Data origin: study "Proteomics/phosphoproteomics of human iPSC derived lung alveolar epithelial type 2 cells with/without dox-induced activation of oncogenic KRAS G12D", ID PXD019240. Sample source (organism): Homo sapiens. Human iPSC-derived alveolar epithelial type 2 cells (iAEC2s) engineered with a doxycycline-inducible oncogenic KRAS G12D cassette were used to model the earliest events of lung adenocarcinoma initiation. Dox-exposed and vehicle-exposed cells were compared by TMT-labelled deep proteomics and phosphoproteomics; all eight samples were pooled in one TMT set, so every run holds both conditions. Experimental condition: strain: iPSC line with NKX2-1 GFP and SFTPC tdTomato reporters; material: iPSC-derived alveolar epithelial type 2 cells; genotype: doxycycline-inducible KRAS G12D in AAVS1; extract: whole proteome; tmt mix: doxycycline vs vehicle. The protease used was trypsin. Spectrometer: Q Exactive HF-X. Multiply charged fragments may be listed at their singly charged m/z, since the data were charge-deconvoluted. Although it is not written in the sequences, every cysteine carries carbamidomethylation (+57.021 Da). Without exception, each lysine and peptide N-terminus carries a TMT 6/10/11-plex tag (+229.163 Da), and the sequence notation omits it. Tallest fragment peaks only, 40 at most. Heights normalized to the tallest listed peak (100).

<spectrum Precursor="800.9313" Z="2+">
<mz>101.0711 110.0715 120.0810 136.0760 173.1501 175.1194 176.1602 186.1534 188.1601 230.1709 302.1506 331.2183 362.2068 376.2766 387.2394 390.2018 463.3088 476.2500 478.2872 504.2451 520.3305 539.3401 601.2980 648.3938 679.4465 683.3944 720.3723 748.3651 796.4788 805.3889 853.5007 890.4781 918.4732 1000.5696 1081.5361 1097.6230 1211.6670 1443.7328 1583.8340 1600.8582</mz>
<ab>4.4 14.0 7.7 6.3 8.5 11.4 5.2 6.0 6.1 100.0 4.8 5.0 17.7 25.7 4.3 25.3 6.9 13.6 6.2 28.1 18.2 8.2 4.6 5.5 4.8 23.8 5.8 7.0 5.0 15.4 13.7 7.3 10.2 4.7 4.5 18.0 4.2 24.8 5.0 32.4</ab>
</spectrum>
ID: CNPFGIYGSK [0.99]
Mods: only the fixed ones | Theoretical neutral mass: 1599.8485 Da | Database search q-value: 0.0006 | From protein: Cytokine receptor-like factor 1 (CRLF1, O75462) | Organism: Homo sapiens | Observed mass: 1599.848 Da | Order taken from the database: none
Assignments:
m/z 120.08: immonium F
m/z 136.08: immonium Y
m/z 230.17: whole tag
m/z 302.15: internal PFG
m/z 362.21: a1+
m/z 376.28: y1+
m/z 390.20: b1+
m/z 463.31: y2+
m/z 476.25: a2+
m/z 504.25: b2+
m/z 520.33: y3+
m/z 601.30: b3+
m/z 683.39: y4+
m/z 720.37: a4+
m/z 748.37: b4+
m/z 796.48: y5+
m/z 805.39: b5+
m/z 853.50: y6+
m/z 890.48: a6+
m/z 918.47: b6+
m/z 1000.57: y7+
m/z 1081.54: b7+
m/z 1097.62: y8+
m/z 1211.67: y9+
m/z 1600.86: precursor+